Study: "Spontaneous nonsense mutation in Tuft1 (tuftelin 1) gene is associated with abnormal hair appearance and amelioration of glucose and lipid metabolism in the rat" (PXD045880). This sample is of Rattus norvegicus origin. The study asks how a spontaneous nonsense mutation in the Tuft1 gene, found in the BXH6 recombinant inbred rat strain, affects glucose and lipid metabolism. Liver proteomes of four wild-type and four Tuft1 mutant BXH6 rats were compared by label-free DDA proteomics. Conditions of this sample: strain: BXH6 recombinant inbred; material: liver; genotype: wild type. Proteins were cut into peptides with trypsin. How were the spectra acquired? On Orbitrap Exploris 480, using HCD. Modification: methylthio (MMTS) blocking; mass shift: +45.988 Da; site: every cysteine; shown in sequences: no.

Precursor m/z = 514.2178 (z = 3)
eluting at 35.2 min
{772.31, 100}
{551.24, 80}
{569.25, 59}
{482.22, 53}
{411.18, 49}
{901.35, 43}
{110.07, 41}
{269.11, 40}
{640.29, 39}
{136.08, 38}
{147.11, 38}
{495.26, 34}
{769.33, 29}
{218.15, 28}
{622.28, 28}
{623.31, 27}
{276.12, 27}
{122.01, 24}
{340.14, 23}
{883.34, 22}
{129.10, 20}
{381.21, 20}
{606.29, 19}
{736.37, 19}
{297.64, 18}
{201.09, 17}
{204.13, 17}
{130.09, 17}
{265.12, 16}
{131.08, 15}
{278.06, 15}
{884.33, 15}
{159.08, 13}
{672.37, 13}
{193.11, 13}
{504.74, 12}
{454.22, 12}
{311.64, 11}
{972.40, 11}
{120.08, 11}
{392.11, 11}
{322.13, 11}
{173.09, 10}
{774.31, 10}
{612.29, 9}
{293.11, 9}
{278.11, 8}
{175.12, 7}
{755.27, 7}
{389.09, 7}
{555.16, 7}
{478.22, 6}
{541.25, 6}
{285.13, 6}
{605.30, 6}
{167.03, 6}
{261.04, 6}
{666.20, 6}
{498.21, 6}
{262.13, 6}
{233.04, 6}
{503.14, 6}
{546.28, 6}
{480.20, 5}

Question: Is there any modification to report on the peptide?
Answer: No, nothing to report.

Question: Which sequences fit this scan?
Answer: HMAAASAECQNYAK
Match confidence: 0.99

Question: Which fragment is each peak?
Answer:
147.11 → y1
218.15 → y2
381.21 → y3
495.26 → y4
623.31 → y5
772.31 → y6
901.35 → y7
972.40 → y8
269.11 → b2
340.14 → b3
411.18 → b4
482.22 → b5
569.25 → b6
285.13 → b6²⁺
640.29 → b7
769.33 → b8
129.10 → y1-H2O
130.09 → y1-NH3
478.22 → y4-NH3
606.29 → y5-NH3
883.34 → y7-H2O
884.33 → y7-NH3
322.13 → b3-H2O
551.24 → b6-H2O
276.12 → b6-H2O²⁺
622.28 → b7-H2O
311.64 → b7-H2O²⁺
454.22 → a5
541.25 → a6
612.29 → a7
131.08 → internal-AS-CO
159.08 → internal-AS
173.09 → internal-AE-CO
201.09 → internal-AE
278.06 → internal-CQ
278.11 → internal-NY
392.11 → internal-CQN
555.16 → internal-CQNY
110.07 → imm H
136.08 → imm Y

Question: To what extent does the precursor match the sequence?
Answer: Taking 514.2162 as the calculated m/z, the error equals +3.1 ppm.

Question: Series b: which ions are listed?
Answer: b2, b3, b4, b5, b6, b7 and b8.

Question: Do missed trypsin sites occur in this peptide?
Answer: Count: 0.

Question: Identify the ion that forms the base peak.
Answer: The m/z 772.31 peak is y6, meaning the last 6 residues (CQNYAK), charge 1+.